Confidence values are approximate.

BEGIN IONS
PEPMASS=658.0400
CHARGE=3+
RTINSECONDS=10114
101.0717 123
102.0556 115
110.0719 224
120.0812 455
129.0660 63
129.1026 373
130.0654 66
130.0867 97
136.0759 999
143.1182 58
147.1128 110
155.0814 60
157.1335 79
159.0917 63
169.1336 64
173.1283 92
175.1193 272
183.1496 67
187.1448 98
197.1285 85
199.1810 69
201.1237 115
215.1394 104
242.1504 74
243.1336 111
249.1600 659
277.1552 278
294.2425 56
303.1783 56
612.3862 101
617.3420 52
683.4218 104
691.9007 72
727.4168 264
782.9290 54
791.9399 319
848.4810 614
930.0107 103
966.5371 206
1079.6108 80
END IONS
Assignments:
175.1193	y1
303.1783	y2
612.3862	y5
683.4218	y6
966.5371	y9
691.9007	y12²⁺
727.4168	y13²⁺
791.9399	y14²⁺
848.4810	y15²⁺
930.0107	y16²⁺
277.1552	b2
782.9290	y14-H2O²⁺
249.1600	a2
155.0814	PG internal
169.1336	PV-CO internal
197.1285	PV internal
215.1394	LE-CO internal
242.1504	IQ internal
243.1336	LE internal
101.0717	imm. Q
102.0556	imm. E
120.0812	imm. F
136.0759	imm. Y
Possible peptides:
#1 LYLEAFRLPGEAPVIQR: 99%
Calculated mass: 1971.0942 Da; Precursor mass error: +2.0 ppm; Bonds covered: 10 of 16; Taxon: Homo sapiens; Stretches of unproven order: F6-L8, P9-E11, P13-I15

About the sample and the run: The sample was obtained from Homo sapiens. Conditions of this sample: material: peripheral blood mononuclear cells; treatment: inflammatory stimulation plus dexamethasone; extract: cytoplasmic proteins. Protease for the digest: trypsin. Tandem mass spectra were obtained by HCD.